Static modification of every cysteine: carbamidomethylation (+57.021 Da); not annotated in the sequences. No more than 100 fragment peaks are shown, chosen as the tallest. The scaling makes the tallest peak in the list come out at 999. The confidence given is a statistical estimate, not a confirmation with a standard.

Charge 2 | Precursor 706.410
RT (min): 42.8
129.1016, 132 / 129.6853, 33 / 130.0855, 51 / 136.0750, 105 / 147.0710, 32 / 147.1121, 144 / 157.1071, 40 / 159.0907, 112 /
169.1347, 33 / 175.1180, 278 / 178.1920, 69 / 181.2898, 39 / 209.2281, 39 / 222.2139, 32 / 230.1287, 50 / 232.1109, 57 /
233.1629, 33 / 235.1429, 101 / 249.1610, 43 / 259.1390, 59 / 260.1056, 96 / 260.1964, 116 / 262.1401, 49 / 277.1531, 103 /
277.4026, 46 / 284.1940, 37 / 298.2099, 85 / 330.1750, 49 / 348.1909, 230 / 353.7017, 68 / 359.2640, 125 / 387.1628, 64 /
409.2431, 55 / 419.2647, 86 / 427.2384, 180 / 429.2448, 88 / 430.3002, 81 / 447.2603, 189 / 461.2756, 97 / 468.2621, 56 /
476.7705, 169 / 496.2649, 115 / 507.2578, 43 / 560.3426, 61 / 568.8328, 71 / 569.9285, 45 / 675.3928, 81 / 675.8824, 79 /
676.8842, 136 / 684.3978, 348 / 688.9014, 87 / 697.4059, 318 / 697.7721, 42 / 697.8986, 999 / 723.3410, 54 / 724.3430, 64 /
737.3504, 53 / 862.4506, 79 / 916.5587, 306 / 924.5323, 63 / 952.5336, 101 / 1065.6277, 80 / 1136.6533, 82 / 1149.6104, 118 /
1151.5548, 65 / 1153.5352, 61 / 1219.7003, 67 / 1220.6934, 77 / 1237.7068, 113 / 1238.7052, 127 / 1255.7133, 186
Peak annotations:
- precursor-NH3(2+), 697.8986
- precursor-H2O(2+), 697.4059
- y(8), 916.5587
- y(1), 175.1180
- y(11), 1255.7133
- b(7)(2+), 427.2384
- b(8)(2+), 476.7705
- y(11)-NH3, 1238.7052
- b(4), 496.2649
- b(11), 1237.7068
- b(8), 952.5336
- b(10), 1136.6533
- b(9), 1065.6277
- b(11)-NH3, 1220.6934
- b(10)(2+), 568.8328
- b(6)(2+), 353.7017
- b(11)-H2O, 1219.7003
- y(2)-NH3, 259.1390
- b(8)-NH3(2+), 468.2621
- y(3)-NH3, 330.1750
- y(1)-H2O, 157.1071
- int(VIA), 284.1940
Putative peptide: RTTHPLFVIATR
Reliability: near certain
Modified residues: none | Chemical formula: C64H106N20O16 | Bonds covered: 8 of 11 | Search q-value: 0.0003 | Measured neutral mass: 1410.805 Da

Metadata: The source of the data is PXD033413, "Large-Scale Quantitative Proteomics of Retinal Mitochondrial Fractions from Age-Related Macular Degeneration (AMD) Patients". Origin (species): Homo sapiens. Recorded for this sample: material: retinal pigment epithelium, organelle-enriched fraction; clinical group: early AMD (Minnesota Grading System stage 2). The peptides come from proteins digested with trypsin. Note that the instrument was Orbitrap Fusion Lumos.